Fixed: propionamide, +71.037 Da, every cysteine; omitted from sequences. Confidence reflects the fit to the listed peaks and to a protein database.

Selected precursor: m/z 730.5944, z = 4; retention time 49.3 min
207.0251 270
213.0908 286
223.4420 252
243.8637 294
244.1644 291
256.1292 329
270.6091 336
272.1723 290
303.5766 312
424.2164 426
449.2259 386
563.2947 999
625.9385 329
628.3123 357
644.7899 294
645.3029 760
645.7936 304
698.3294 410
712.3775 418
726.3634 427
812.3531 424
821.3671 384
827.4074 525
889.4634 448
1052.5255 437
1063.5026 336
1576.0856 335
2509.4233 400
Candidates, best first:
  APSSVPGTPTSVTNPHSSSWDTYYQPR [high, 90%]
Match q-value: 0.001
Protein match: Phosphatidylserine lipase ABHD16A (ABHD16A, Q1JPD2)
Residues: 25-51
Observed mass: 2918.348 Da
Stretches of unproven order: A1-S3, S4-D21, Y24-Q25, P26-R27
Fragment assignments: b3 at 256.1292 | y2 at 272.1723 | b5-H2O at 424.2164 | y4 at 563.2947 | y5 at 726.3634 | y6 at 827.4074

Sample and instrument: The sample derives from Bos taurus. Conditions of this sample: strain: German Holstein; material: kidney cortex and medulla; medium: total mixed ration, 15% crude protein. The enzyme used for digestion was trypsin. The mass spectrometer was Q Exactive HF.